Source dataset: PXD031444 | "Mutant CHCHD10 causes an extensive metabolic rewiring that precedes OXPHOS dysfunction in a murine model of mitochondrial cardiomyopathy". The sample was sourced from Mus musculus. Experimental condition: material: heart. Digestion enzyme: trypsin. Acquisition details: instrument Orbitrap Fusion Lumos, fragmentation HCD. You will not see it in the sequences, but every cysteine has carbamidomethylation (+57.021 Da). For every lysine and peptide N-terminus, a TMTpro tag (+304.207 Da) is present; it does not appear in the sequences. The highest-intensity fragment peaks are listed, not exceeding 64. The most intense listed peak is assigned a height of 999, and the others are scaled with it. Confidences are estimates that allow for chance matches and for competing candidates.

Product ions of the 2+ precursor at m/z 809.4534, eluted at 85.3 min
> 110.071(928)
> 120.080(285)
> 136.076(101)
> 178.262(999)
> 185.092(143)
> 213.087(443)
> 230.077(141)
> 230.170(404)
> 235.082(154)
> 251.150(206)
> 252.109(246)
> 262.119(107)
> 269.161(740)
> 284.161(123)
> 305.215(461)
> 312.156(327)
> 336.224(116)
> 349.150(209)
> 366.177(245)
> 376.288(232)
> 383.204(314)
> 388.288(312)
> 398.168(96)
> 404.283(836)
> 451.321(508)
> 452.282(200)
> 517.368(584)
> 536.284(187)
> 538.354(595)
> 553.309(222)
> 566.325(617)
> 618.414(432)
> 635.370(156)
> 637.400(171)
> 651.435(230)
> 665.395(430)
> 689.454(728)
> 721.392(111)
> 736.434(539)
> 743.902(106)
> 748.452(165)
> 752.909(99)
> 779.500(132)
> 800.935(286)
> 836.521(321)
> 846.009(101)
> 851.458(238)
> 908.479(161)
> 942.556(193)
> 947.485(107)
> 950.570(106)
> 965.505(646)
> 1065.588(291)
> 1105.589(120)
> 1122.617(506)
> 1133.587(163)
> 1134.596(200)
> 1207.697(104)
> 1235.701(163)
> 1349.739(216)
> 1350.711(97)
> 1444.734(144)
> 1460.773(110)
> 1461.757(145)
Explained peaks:
- 269.16: y2
- 383.20: y3
- 553.31: y5
- 404.28: b1
- 517.37: b2
- 618.41: b3
- 689.45: b4
- 836.52: b5
- 950.57: b6
- 1065.59: b7
- 1122.62: b8
- 1235.70: b9
- 1349.74: b10
- 743.90: b11(2+)
- 251.15: y2-18
- 366.18: y3-17
- 536.28: y5-17
- 1105.59: b8-17
- 376.29: a1
- 1207.70: a9
- 800.94: precursor-17(2+)
- 230.08: ND internal
- 252.11: NH internal
- 262.12: FN internal
- 110.07: immonium H
- 120.08: immonium F
- 305.22: tag ion
Top candidate: VITAFNDGLNHL
Confidence in the match: 0.99
Theoretical neutral mass: 1616.8847 Da; Error: +4.7 ppm; Matched intensity: 48%; Cleavages seen: 11 of 11; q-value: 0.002; Specificity: one end was not made by the enzyme